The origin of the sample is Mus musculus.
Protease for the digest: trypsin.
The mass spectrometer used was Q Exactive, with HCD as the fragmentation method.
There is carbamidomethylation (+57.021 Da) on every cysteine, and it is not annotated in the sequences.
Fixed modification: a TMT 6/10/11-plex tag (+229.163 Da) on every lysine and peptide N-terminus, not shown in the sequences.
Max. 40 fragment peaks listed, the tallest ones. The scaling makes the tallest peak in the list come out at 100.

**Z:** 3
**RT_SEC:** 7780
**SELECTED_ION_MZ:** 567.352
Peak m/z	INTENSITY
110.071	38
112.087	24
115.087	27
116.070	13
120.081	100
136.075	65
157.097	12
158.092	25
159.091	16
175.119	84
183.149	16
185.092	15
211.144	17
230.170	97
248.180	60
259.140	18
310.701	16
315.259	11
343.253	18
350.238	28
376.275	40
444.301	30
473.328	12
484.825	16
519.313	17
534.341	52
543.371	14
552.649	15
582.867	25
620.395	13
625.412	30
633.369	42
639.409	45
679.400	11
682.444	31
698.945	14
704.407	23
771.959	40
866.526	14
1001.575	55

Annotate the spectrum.
120.08: imm(F); 230.17: cleaved tag; 175.12: y1; 1001.58: y9; 534.34: b8 2+; 639.41: b10 2+; 633.37: y5; 682.44: b4-NH3; 444.30: b2; 350.24: b4 2+; 582.87: b9 2+; 158.09: y1-NH3; 112.09: imm(R-NH3); 704.41: y6; 259.14: y2-NH3; 343.25: b1; 211.14: int PL; 183.15: int PL-CO; 185.09: int PS; 543.37: b3; 866.53: b6-NH3; 157.10: int PS-CO; 679.40: y12 2+; 315.26: a1

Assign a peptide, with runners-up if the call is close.
LTVRPSLAPLFTR, probability 0.99

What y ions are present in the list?
y1, y5, y6, y9 and y12.

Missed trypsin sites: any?
Zero missed sites.

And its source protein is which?
Striated muscle-specific serine/threonine-protein kinase (Speg, Q62407), residues 1061 to 1073.